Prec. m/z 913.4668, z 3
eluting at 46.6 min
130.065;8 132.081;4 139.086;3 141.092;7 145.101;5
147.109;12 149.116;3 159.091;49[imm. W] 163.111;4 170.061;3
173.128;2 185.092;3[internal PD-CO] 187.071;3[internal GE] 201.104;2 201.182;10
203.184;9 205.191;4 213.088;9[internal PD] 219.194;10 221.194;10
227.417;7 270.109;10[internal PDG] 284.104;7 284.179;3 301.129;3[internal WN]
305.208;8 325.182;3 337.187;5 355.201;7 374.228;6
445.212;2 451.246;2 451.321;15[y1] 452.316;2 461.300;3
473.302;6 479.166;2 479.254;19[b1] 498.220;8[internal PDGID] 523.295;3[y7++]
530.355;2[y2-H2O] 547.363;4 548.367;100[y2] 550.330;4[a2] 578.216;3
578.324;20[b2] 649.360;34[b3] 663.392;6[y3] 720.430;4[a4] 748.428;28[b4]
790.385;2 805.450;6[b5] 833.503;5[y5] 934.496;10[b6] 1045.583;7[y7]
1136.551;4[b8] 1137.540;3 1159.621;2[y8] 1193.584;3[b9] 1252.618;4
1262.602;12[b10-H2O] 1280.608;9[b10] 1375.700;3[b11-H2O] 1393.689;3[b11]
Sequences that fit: {"[+304.2054]-C[+71.0371]VAVGESDGSIWNPDGIDPK[+304.2054]": "highly likely, 90%"}
Elemental formula: C105[13C]14H188N30[15N]2O39S
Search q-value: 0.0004
Measured neutral mass: 2737.379 Da
Order not shown by the fragments: S7-D8, P14-D15, G16-I17

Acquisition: The sample comes from Capra hircus. Sample details: strain: Anhui white goat; material: ovary; itraq mix: prepubertal and pubertal ovaries. Digest: trypsin. Instrument | Q Exactive HF.